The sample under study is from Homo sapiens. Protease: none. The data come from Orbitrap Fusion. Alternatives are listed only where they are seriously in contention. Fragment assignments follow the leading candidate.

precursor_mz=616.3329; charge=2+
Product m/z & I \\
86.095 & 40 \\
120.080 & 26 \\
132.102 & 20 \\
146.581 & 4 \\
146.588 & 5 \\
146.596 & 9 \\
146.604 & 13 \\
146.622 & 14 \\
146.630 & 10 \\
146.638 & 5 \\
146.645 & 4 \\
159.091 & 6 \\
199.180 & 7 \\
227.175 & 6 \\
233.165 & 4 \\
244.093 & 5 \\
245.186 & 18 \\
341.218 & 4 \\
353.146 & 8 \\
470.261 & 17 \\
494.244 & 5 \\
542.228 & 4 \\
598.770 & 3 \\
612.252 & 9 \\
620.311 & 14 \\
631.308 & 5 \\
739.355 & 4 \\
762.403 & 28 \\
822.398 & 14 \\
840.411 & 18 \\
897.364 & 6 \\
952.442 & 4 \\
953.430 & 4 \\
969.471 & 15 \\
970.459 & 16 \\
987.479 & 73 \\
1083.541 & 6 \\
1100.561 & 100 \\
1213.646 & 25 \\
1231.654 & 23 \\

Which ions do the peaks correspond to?
L/I immonium	86.095
F immonium	120.080
y1	132.102
a2	199.180
b2	227.175
internal-NE	244.093
y2	245.186
b3	341.218
b4	470.261
internal-PDGTFL	631.308
b7	739.355
y7	762.403
b8-18	822.398
b8	840.411
b9-18	969.471
b9-17	970.459
b9	987.479
b10-17	1083.541
b10	1100.561
prec	1231.654

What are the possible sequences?
LLNEPDGTFLL (prob. 0.99)